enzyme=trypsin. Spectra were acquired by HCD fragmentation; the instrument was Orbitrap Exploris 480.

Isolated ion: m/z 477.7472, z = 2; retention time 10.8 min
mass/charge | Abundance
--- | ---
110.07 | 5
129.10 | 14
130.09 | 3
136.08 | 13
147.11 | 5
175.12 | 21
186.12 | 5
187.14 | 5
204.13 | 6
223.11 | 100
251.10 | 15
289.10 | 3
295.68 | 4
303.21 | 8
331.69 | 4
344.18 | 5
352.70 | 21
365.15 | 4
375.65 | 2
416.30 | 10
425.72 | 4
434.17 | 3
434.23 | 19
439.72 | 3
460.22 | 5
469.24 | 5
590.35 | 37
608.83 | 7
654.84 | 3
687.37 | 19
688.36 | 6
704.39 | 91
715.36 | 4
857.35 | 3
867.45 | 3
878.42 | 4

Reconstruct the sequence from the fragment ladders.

The 2+ precursor at m/z 477.7472 corresponds to a neutral mass of 953.480 Da.

Take water plus a proton (19.018) as the start and read the y series from the C-terminus:
y1 175.12: +156.10 = R
y2 303.21: +128.09 = K
y3 416.30: +113.09 = L/I
y4 590.35: +174.05 = C(+71.04)
y5 704.39: +114.04 = N
y6 867.45: +163.06 = Y
Gap between the last y ion and the whole peptide (MH+): 87.04 = S

We read the b series from the N-terminus, starting from a proton (1.007):
b2 251.10: +250.09 = maybe S + Y; order not shown
b3 365.15: +114.05 = N

It matches SYNC(+71.04)LKR, which is 953.475 Da by calculation. These steps cannot tell L from I.

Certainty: 99%
Fragment ions: y1 175.12; y2 303.21; y3 416.30; y4 590.35; y4(2+) 295.68; y5 704.39; y5(2+) 352.70; y6 867.45; y6(2+) 434.23; b2 251.10; b3 365.15; y5-NH3 687.37; y5-NH3(2+) 344.18; y6-NH3(2+) 425.72; a2 223.11; prec-NH3(2+) 469.24; NC(+71.04) internal 289.10; Imm-Y 136.08